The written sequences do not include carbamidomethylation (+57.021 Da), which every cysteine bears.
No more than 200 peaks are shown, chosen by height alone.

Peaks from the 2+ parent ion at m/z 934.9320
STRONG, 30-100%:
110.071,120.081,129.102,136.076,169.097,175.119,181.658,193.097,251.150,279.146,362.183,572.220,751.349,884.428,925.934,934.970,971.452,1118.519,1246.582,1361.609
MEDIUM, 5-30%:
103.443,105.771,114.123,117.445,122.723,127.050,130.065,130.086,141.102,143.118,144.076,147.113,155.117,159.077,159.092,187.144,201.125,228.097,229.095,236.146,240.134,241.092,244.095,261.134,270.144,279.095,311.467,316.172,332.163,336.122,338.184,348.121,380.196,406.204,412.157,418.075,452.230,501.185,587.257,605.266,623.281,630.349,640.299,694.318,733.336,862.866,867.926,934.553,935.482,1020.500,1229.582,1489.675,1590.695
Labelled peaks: 175.119 = y1 +R; 406.204 = y4 +SSG; 640.299 = y6 +SF; 884.428 = y8 +PF; 971.452 = y9 +S; 1118.519 = y10 +F; 1246.582 = y11 +Q; 1361.609 = y12 +D; 1489.675 = y13 +Q; 1590.695 = y14 +T; 279.146 = b2 +[Formyl]-LH; 380.196 = b3 +T; 623.281 = b5 +QD; 751.349 = b6 +Q; 1229.582 = b10; 261.134 = b2-H2O; 362.183 = b3-H2O; 605.266 = b5-H2O; 733.336 = b6-H2O; 251.150 = a2; 925.934 = p-H2O^2; 244.095 = internal QD; 332.163 = internal FSP; 110.071 = Imm-H; 120.081 = Imm-F
Peptide call: [Formyl]-LHTQDQFSPFSFSSGR (0.90)
Modifications: formylation on the N-terminus; Monoisotopic mass: 1867.8489 Da; Matched intensity: 48%; Bond coverage: 10 of 15; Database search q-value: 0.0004; Protein: Methylcrotonoyl-CoA carboxylase subunit alpha, mitochondrial (Mccc1, Q99MR8); Position in protein: 524-539; Organism: Mus musculus; Order taken from the database: L1-H2, P9-F10, S11-F12, S13-G15

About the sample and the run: Derived from Mus musculus. Experimental condition: material: keratinocytes; genotype: Cre-inducible TurboID-MAP3K1 transgenic. The proteins were cleaved with trypsin. The measurements used Orbitrap Eclipse as the mass spectrometer and HCD for fragmentation.